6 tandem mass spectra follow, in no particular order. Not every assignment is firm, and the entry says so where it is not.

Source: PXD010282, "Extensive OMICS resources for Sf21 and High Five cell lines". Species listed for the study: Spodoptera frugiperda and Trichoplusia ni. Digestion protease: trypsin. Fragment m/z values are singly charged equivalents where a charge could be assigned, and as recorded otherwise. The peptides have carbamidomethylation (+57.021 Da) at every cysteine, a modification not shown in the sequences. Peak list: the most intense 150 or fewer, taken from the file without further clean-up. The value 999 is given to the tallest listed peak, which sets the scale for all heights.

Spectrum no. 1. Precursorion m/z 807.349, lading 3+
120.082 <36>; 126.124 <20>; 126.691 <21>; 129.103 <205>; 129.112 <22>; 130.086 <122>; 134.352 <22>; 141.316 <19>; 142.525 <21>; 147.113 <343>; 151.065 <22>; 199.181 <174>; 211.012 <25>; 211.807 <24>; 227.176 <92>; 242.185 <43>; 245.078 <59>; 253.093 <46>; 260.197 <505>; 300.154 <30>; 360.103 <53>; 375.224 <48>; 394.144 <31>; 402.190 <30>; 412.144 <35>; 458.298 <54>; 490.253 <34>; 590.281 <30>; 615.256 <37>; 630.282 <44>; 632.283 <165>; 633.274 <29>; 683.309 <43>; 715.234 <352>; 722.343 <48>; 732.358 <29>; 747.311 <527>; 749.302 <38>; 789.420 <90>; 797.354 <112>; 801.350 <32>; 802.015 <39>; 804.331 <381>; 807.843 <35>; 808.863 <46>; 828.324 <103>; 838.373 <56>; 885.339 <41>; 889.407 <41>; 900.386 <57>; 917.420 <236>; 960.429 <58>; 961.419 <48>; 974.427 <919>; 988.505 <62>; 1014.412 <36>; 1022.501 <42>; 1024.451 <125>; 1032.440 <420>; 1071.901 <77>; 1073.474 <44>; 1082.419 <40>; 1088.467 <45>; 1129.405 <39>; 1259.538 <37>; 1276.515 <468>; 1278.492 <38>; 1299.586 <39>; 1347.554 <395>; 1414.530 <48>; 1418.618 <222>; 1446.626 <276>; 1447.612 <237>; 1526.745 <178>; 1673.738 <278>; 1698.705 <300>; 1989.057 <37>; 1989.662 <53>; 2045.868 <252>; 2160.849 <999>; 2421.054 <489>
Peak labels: y1 +K at 147.113, y2 +L at 260.197, y3 +D at 375.224, y4 +D at 490.253, y6 +TM at 722.343, y8 +HD at 974.427, y11(2+) +DAV at 630.282, y15 at 1673.738, b3 +RNM at 402.190, b5 +TE at 632.283, b6 +N(+0.98) at 747.311, b7 +G at 804.331, b8 +I at 917.420, b9 +D at 1032.440, b11 +ED at 1276.515, b12 +A at 1347.554, b13 +V at 1446.626, b15 +HD at 1698.705, b16(2+) +T at 900.386, b19 +MDD at 2160.849, y1-H2O at 129.103, y1-NH3 at 130.086, y2-H2O at 242.185, b5-NH3 at 615.256, b18-H2O(2+) at 1014.412, a1 at 129.112, a13 at 1418.618, prec-H2O(3+) at 801.350, internal EN(+0.98) at 245.078, internal HD at 253.093, internal DED at 360.103
Peptide: RNMTEN(+0.98)GIDEDAVHDTMDDLK (prob. 98%)
Elemental formula: C96H154N28O41S2; Organism: Trichoplusia ni

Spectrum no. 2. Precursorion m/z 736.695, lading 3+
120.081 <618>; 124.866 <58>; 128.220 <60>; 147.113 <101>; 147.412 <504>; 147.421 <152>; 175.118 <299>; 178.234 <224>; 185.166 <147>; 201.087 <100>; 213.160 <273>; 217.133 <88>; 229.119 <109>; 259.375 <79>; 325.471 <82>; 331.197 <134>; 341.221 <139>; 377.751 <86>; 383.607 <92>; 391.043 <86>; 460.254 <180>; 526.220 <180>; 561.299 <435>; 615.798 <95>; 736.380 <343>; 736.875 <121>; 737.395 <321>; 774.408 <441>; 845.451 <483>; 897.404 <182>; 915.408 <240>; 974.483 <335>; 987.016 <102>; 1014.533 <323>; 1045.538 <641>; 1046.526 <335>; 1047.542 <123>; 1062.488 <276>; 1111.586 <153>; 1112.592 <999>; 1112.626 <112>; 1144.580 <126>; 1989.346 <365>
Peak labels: y1 +R at 175.118, y4 +GVE at 460.254, y5 +T at 561.299, y7 +NV at 774.408, y8 +A at 845.451, y9 +E at 974.483, y10 +A at 1045.538, y11 +V at 1144.580, b9 at 915.408, b10 +F at 1062.488, b5-NH3 at 526.220, b9-H2O at 897.404, internal AE at 201.087, internal VE at 229.119, immonium F at 120.081
Peptide: QGLEDVGDTFVAEANVTGVER with an M+2 precursor (prob. 90%)
Elemental formula: C93H148N26O36

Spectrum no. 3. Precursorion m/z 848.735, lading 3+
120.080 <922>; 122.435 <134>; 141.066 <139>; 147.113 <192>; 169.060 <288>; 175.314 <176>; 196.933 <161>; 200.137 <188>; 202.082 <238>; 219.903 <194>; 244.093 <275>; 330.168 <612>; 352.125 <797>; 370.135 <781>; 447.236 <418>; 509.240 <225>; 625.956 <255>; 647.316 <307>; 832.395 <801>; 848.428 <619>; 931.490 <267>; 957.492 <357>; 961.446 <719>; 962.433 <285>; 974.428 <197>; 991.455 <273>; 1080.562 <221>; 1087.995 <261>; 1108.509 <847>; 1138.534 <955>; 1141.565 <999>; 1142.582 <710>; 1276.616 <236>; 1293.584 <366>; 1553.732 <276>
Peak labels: y1 +K at 147.113, y3 +HY at 447.236, y5 +AE at 647.316, y7 +NA at 832.395, y8 +E at 961.446, y9 +F at 1108.509, y11 +GQ at 1293.584, y13 +FL at 1553.732, b2 +AN(-17.03) at 169.060, b4 +SN at 370.135, b10 at 991.455, b11 +F at 1138.534, b4-H2O at 352.125, b10-NH3 at 974.428, a2 at 141.066, internal SN at 202.082, internal EN at 244.093, immonium F at 120.080
Peptide: AN(-17.03)SNLGNSHIFLGQFENAAEHYK (prob. 50%); ANSN(-17.03)LGNSHIFLGQFENAAEHYK (prob. 25%)
Localization is not certain.

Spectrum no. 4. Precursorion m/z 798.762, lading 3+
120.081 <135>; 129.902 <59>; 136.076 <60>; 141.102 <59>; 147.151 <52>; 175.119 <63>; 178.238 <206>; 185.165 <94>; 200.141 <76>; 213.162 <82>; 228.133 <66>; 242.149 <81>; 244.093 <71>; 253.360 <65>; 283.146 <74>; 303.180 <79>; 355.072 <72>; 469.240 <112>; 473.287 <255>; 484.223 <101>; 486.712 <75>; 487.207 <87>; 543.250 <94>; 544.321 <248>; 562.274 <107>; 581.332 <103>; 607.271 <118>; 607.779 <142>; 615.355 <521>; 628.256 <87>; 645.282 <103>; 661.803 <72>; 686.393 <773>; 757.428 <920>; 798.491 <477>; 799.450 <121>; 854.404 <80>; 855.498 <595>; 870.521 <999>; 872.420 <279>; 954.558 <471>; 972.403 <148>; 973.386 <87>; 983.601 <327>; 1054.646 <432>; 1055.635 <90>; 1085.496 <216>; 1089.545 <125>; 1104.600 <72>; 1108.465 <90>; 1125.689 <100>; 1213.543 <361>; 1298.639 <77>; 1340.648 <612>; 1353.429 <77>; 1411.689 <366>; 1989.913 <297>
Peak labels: y8 at 855.498, y9 +V at 954.558, b2 +DQ at 244.093, b8 at 972.403, b8(2+) at 486.712, b9 +I at 1085.496, b9(2+) at 543.250, b10 +Q at 1213.543, b10(2+) at 607.271
Peptide: DQEEARNEIQLLVGPALELQK with an M+1 precursor (prob. 85%)
Elemental formula: C103H173N29O36; Organism: Trichoplusia ni

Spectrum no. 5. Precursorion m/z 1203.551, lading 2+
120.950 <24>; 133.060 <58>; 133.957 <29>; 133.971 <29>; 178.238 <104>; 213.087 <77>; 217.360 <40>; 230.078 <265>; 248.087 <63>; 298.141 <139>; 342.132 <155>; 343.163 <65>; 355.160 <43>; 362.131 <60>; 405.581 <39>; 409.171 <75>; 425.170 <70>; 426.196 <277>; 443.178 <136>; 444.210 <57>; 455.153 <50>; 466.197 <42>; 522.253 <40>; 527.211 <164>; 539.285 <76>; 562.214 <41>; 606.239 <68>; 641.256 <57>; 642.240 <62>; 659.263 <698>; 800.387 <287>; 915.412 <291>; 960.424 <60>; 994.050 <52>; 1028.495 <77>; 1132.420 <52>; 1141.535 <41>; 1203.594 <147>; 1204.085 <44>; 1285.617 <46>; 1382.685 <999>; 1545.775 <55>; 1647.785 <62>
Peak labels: y6 at 800.387, y7 +N(+0.98) at 915.412, y8 +L at 1028.495, y11 +GSL at 1285.617, y12 +P at 1382.685, internal EPD at 342.132, internal TEPD at 443.178, internal PDETY at 606.239
Peptide: TSTEPDETYPGSLLN(+0.98)FDDLYK (prob. 90%)
Elemental formula: C107H156N22O41; Organism: Trichoplusia ni

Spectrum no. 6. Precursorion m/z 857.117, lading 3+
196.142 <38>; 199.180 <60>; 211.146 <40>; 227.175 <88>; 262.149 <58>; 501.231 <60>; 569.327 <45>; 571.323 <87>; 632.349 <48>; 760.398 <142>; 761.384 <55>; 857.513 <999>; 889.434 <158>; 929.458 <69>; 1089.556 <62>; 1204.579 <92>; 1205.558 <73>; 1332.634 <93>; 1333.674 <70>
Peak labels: y2 +SR at 262.149, y5 +EQI at 632.349, y6 +Q at 760.398, y7 +E at 889.434, y9 +SL at 1089.556, y10 +D at 1204.579, y11 +Q at 1332.634, b2 +II at 227.175, a2 at 199.180
Peptide: IIIN(+0.98)GVESPLTVQDSLEQEQISR (prob. 85%)
Elemental formula: C110H185N29O41